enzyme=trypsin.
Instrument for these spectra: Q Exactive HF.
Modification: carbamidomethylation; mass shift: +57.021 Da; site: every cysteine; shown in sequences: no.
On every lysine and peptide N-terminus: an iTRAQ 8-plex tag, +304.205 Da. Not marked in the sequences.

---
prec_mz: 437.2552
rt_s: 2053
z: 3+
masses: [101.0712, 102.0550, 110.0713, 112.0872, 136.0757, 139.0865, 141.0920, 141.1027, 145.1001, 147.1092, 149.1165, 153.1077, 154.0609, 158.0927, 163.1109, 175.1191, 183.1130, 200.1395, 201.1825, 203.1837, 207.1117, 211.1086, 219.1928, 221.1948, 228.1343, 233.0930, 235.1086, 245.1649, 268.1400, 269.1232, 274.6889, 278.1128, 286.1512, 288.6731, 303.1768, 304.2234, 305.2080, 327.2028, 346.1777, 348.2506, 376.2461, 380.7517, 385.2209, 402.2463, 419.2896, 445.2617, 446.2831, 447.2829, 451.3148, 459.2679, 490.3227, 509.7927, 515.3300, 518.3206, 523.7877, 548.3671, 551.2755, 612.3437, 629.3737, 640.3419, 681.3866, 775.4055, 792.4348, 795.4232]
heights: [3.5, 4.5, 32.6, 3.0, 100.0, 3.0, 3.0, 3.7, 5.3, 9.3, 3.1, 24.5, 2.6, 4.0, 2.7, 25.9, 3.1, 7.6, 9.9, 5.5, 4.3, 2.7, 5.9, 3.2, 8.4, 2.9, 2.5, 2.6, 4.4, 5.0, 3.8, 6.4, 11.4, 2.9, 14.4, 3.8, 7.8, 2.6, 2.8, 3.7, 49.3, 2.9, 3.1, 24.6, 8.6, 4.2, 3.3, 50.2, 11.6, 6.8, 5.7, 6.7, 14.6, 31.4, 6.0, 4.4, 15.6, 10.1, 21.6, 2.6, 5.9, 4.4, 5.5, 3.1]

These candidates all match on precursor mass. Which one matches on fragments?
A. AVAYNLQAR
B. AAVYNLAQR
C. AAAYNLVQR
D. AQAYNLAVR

Chosen: C (AAAYNLVQR).

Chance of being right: 99%
Peak labels: 136.08 (imm Y) | 447.28 (b(2)) | 376.25 (b(1)) | 518.32 (b(3)) | 175.12 (y(1)) | 402.25 (y(3)) | 629.37 (y(5)) | 515.33 (y(4)) | 303.18 (y(2)) | 286.15 (y(2)-NH3) | 612.34 (y(5)-NH3) | 419.29 (a(2)) | 228.13 (internal NL) | 200.14 (internal NL-CO) | 278.11 (internal YN) | 681.39 (b(4)) | 490.32 (a(3)) | 792.43 (y(6)) | 775.41 (y(6)-NH3) | 207.11 (internal AY-CO) | 158.09 (y(1)-NH3) | 348.25 (a(1)) | 101.07 (imm Q) | 795.42 (b(5)) | 385.22 (y(3)-NH3) | 112.09 (imm R-NH3) | 327.20 (internal NLV) | 235.11 (internal AY)